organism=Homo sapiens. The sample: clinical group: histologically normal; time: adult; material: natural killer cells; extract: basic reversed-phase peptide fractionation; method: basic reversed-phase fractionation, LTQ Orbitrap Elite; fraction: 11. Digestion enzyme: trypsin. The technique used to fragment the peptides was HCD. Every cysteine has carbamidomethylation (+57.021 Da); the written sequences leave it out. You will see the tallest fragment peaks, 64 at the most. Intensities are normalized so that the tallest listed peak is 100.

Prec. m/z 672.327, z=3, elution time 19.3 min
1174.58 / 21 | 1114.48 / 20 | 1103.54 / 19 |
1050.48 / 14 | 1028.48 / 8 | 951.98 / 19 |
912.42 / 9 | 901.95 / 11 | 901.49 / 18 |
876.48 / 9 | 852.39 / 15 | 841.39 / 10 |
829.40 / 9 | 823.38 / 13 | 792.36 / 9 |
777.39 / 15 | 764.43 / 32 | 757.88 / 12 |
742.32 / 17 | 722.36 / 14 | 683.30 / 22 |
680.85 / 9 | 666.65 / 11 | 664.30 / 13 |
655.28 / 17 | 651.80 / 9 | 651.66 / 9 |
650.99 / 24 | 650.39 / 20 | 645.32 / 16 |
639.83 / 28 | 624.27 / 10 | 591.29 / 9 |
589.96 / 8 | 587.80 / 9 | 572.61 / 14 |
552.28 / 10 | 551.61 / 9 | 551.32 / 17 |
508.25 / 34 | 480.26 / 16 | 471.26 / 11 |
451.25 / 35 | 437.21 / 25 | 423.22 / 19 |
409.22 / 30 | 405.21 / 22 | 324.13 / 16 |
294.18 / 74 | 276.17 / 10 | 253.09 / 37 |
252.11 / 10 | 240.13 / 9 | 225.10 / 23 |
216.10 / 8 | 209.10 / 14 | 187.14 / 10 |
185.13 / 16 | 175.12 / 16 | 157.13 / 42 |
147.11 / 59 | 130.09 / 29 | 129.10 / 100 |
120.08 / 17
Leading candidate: ALDHAM(ox)SVASDHNVKEFK 99%
Modifications: oxidation on M6; Molecular formula: C86H135N25O29S; Share of listed intensity explained: 81%; Backbone bonds with an ion: 15 of 17; Residues whose order the peaks leave open: A1-L2, S10-D11
Identified fragments:
y1-H2O+: 129.10
y2+: 294.18
y1+: 147.11
a2+: 157.13
internal DH: 253.09
y7++: 451.25
b5+: 508.25
y6+: 764.43
a4+: 409.22
y1-NH3+: 130.09
b4+: 437.21
p-CH4SO+++: 650.99
internal DH-CO: 225.10
y3-H2O+: 405.21
b13++: 683.30
y10+: 1174.58
b11+: 1114.48
y5+: 650.39
y3+: 423.22
y9+: 1103.54
y7+: 901.49
y4+: 551.32
F immonium: 120.08
b7+: 742.32
b6+: 655.28
b2+: 185.13
internal DHA: 324.13
a5+: 480.26
b16-H2O++: 852.39
b8-CH4SO+: 777.39
internal HA: 209.10
y15+++: 572.61
b11-CH4SO+: 1050.48
b8-H2O+: 823.38
p-NH3+++: 666.65
internal NVKE: 471.26
y9++: 552.28
b8+: 841.39
y2-H2O+: 276.17
internal HN: 252.11
b9+: 912.42
y12++: 680.85
y10++: 587.80
b6-CH4SO+: 591.29